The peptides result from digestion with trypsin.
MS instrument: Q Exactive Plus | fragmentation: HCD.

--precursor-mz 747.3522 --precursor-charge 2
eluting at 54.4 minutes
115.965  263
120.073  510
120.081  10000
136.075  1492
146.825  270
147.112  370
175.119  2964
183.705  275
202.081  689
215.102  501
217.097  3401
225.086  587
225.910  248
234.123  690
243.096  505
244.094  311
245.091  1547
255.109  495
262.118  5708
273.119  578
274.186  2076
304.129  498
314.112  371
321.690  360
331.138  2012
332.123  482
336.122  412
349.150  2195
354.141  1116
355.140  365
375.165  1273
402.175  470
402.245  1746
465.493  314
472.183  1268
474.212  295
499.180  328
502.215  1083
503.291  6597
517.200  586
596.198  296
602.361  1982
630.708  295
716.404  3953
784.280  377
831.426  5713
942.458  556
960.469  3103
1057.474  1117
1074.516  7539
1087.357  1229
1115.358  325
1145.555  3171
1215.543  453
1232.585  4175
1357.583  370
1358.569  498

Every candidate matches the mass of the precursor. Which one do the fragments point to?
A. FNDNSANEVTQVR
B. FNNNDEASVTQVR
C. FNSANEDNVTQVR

Best fit: C

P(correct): 0.99
Peak identities:
mz,ion
120.08,imm. F
175.12,y1
202.08,int NS
234.12,a2
244.09,int NE
245.09,b2-NH3
255.11,int NSA-H2O
262.12,b2
273.12,int NSA
274.19,y2
331.14,b3-H2O
332.12,b3-NH3
349.15,b3
402.18,b4-H2O
402.25,y3
503.29,y4
517.20,b5-NH3
602.36,y5
716.40,y6
831.43,y7
942.46,y8-H2O
960.47,y8
1074.52,y9
1145.56,y10
1232.59,y11